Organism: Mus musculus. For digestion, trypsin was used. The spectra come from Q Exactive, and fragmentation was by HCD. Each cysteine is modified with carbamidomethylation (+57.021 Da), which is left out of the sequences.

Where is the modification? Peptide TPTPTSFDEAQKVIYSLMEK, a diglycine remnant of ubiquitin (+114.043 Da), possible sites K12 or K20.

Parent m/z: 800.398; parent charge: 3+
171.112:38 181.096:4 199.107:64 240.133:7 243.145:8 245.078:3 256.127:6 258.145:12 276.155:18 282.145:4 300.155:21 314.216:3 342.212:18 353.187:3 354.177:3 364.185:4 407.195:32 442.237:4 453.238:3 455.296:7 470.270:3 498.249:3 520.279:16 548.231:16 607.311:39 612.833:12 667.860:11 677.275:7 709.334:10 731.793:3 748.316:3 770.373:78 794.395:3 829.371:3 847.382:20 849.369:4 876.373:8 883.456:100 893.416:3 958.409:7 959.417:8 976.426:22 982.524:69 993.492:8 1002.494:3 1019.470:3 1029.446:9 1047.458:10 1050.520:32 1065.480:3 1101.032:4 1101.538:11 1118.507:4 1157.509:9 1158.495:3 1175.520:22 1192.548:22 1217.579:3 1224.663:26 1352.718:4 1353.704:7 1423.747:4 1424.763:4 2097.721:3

Evidence: y6 at 770.373, y7 at 883.456 and y8 at 982.524. Fits K12. Does not fit K20. Position of the modification: K12. Written out: TPTPTSFDEAQK(+114.04)VIYSLMEK.

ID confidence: confident
Marked peaks: 276.155 (y2), 407.195 (y3), 520.279 (y4), 607.311 (y5), 770.373 (y6), 883.456 (y7), 442.237 (y7(2+)), 982.524 (y8), 1224.663 (y9), 612.833 (y9(2+)), 1352.718 (y10), 1423.747 (y11), 1050.520 (y17(2+)), 1101.032 (y18(2+)), 199.107 (b2), 300.155 (b3), 498.249 (b5), 847.382 (b8), 976.426 (b9), 1047.458 (b10), 1175.520 (b11), 709.334 (b12(2+)), 258.145 (y2-H2O), 667.860 (y10-H2O(2+)), 181.096 (b2-H2O), 282.145 (b3-H2O), 829.371 (b8-H2O), 958.409 (b9-H2O), 1029.446 (b10-H2O), 1157.509 (b11-H2O), 1158.495 (b11-NH3), 171.112 (a2), 1019.470 (a10), 794.395 (parent-H2O(3+)), 245.078 (internal DE), 314.216 (internal K(+114.04)V-CO), 342.212 (internal K(+114.04)V), 364.185 (internal IYS), 455.296 (internal K(+114.04)VI), 470.270 (internal QK(+114.04)V), 548.231 (internal PTSFD), 677.275 (internal PTSFDE), 959.417 (b9-H2O isotope), 1424.763 (y11 isotope)